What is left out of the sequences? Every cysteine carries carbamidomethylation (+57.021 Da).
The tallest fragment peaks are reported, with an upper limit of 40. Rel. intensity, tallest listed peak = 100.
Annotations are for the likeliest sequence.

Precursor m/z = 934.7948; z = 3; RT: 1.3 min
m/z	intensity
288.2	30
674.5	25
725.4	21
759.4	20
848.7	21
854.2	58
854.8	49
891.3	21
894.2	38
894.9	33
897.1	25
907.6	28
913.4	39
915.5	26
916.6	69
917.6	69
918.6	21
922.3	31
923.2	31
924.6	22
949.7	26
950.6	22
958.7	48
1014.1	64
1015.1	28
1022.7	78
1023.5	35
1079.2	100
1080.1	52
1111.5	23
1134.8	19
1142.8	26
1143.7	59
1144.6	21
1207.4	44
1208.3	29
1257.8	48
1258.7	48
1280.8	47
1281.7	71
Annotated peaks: {"y2": 288.2, "y7": 922.3, "y10^2": 674.5, "y14^2": 894.2, "y15^2": 958.7, "y16^2": 1022.7, "y17^2": 1079.2, "y18^2": 1143.7, "y19^2": 1207.4, "y20^2": 1280.8, "y21^3": 897.1, "b6": 759.4, "b20^2": 1257.8, "b9-H2O": 1111.5, "y15-H2O^2 or y15-NH3^2": 949.7, "y18-H2O^2 or y18-NH3^2": 1134.8}
Interpretation: LQM[+15.9949]QQ[+0.9840]LQQNNIVYFDLDKYDIR - 35%; LQM[+15.9949]Q[+0.9840]QLQQNNIVYFDLDKYDIR - 15%; LQ[+0.9840]M[+15.9949]QQLQQNNIVYFDLDKYDIR - 15%; LQM[+15.9949]QQLQQNNIVYFDLDKYDIR isolated at M+1 - 10%
Measured neutral mass: 2801.363 Da

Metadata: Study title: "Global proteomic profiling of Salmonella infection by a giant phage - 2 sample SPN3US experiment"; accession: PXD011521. Cells pelleted and boiled in SDS buffer; SDS-PAGE with six gel slices per lane; TCEP reduction, iodoacetamide alkylation, trypsin digestion; label-free HPLC-ESI-MS/MS on an LTQ Orbitrap Velos Pro. Cleavage enzyme: trypsin. Instrument of acquisition: LTQ Orbitrap Velos. Expect fragment mass errors of up to 0.5 m/z.